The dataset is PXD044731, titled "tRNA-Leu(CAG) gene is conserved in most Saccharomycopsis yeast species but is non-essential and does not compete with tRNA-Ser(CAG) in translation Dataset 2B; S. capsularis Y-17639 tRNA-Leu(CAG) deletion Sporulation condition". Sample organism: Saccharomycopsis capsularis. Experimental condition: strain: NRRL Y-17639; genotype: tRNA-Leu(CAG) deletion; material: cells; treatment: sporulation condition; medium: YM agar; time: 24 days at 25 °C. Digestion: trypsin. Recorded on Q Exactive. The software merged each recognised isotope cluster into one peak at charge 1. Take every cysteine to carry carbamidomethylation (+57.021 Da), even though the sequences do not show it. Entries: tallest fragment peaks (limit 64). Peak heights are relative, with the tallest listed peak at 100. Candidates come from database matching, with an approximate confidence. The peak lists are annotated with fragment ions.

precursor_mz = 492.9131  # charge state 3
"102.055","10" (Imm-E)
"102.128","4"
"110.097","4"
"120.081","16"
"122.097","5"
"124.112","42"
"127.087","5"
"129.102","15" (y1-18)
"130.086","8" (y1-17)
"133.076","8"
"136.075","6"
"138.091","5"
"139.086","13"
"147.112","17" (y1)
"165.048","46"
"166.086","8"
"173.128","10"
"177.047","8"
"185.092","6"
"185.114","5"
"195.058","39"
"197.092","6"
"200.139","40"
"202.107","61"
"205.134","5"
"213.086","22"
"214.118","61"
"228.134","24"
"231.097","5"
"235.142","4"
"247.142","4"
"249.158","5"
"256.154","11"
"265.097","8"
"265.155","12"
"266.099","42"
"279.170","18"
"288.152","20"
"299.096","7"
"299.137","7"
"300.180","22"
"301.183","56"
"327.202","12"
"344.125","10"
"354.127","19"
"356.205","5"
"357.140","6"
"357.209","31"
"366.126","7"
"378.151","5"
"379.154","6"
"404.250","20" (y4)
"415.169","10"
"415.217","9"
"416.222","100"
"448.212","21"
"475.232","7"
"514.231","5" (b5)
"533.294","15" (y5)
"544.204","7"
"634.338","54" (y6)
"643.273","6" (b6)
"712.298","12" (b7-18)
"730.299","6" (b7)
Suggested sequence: VPDMAESITEGSLK
Confidence: good
Alternatives: n/a
Formula: C62H105N15O24S; Monoisotopic mass: 1475.7178 Da; Precursor error: -0.2 ppm; Intensity explained: 15%; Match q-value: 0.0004; Source protein: dihydrolipoyllysine-residue succinyltransferase (DASC09_058470, A0AAV5QUA5); Measured neutral mass: 1475.717 Da